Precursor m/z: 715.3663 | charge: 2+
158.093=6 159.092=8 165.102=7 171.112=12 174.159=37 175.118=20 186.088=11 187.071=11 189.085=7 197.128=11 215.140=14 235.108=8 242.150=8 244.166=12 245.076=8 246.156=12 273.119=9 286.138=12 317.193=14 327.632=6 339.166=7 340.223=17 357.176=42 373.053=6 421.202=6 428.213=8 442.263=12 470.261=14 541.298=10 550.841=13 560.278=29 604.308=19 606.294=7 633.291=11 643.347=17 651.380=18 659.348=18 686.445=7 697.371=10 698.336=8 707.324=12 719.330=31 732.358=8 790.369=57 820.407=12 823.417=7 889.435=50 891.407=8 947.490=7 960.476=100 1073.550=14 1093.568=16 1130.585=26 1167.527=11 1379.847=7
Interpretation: ADIGIAVADATDAAR
Confidence: 0.99
Other contenders: -
Elemental formula: C59H100N18O23; Share of listed intensity explained: 54%; Cleavages seen: 11 of 14; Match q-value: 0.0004; Neutral mass: 1428.718 Da; Order taken from the database: A1-D2, A10-D12
Ions assigned:
ion	m/z
y1-NH3	158.093
IG internal	171.112
y1	175.118
b2	187.071
GIA internal	242.150
y2	246.156
DIG internal	286.138
y3	317.193
b4-H2O	339.166
b4	357.176
a5	442.263
b5	470.261
b6	541.298
y6	604.308
y7	719.330
y8	790.369
y9	889.435
y10	960.476
y11	1073.550
y12	1130.585

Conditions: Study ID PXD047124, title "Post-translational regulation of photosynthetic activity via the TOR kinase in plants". Taxon: Nicotiana benthamiana. Conditions of this sample: material: leaf; treatment: biotin labelling; time: 30 min; extract: streptavidin enrichment of biotinylated proteins. The digesting enzyme was trypsin. Data were collected with HCD fragmentation on Q Exactive.